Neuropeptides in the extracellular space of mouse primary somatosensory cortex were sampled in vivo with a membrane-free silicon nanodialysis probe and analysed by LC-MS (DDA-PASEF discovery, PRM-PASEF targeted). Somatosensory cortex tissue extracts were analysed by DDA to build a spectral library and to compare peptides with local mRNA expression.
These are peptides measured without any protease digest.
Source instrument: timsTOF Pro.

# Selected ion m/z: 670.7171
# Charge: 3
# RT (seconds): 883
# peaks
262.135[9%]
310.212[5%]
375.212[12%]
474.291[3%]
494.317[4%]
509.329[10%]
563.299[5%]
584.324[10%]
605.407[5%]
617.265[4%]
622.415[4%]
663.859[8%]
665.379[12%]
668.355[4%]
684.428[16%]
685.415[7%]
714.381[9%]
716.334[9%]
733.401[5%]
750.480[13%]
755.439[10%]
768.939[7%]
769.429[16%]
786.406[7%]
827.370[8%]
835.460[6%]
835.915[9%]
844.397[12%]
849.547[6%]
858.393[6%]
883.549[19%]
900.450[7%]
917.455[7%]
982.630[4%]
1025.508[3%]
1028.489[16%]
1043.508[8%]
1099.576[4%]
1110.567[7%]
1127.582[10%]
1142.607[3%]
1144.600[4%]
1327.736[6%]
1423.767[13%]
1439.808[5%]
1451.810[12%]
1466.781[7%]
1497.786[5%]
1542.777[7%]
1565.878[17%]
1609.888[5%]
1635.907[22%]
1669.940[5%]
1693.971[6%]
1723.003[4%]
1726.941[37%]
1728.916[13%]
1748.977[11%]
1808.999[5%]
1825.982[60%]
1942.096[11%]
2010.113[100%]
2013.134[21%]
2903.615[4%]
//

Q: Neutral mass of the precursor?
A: 2009.129 Da, which is the difference m/z − 1.00728 multiplied by 3.

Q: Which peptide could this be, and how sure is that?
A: ALVGKDMANQVKAPLVLKD
P(correct): 99%

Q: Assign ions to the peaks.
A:
262.135,y2+
474.291,y4+
684.428,y6+
883.549,y8+
982.630,y9+
1669.940,y15+
835.460,y15++
1726.941,y16+
1825.982,y17+
786.406,b8+
900.450,b9+
1127.582,b11+
663.859,b13++
1423.767,b14+
768.939,b15++
1635.907,b16+
1748.977,b17+
1808.999,y17-NH3+
1110.567,b11-NH3+
310.212,internal PLV